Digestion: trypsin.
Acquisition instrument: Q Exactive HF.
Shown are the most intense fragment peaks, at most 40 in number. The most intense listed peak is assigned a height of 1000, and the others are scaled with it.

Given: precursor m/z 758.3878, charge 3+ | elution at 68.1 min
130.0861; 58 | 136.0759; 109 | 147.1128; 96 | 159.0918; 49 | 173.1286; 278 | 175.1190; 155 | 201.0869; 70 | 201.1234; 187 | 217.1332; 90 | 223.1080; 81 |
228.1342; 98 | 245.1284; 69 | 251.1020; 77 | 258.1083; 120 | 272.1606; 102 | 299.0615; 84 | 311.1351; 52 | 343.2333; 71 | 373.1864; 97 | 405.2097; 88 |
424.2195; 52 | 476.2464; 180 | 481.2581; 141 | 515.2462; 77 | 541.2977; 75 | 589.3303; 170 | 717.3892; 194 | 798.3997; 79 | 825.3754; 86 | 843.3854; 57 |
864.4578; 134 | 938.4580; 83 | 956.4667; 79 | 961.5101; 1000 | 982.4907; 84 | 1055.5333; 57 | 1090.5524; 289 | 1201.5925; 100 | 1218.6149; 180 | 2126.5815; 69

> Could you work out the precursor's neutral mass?
From (m/z − 1.00728) × 3 we get 2272.142 Da.

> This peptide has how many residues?
21 residues in total.

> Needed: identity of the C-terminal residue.
R, that is, arginine.

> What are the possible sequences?
SLAENPSGSLVQEPFQLATER (99%)

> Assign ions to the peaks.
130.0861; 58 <?> | 136.0759; 109 <?> | 147.1128; 96 <?> | 159.0918; 49 <?> | 173.1286; 278 <a2> | 175.1190; 155 <y1> | 201.0869; 70 <internal AE> | 201.1234; 187 <b2> | 217.1332; 90 <internal PF-28> | 223.1080; 81 <?> |
228.1342; 98 <internal VQ> | 245.1284; 69 <internal PF> | 251.1020; 77 <?> | 258.1083; 120 <internal QE> | 272.1606; 102 <b3> | 299.0615; 84 <?> | 311.1351; 52 <?> | 343.2333; 71 <?> | 373.1864; 97 <internal PFQ> | 405.2097; 88 <y3> |
424.2195; 52 <y7-17^2+> | 476.2464; 180 <y4> | 481.2581; 141 <y8^2+> | 515.2462; 77 <b5> | 541.2977; 75 <internal PSGSLV> | 589.3303; 170 <y5> | 717.3892; 194 <y6> | 798.3997; 79 <?> | 825.3754; 86 <b9-18> | 843.3854; 57 <b9> |
864.4578; 134 <y7> | 938.4580; 83 <b10-18> | 956.4667; 79 <b10> | 961.5101; 1000 <y8> | 982.4907; 84 <?> | 1055.5333; 57 <b11> | 1090.5524; 289 <y9> | 1201.5925; 100 <y10-17> | 1218.6149; 180 <y10> | 2126.5815; 69 <?>

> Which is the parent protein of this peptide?
Targeting protein for Xklp2 (Tpx2, A2APB8), residues 645 to 665.

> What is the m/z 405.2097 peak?
Peak m/z 405.2097 -> y3: the last 3 residues (TER), charge 1+.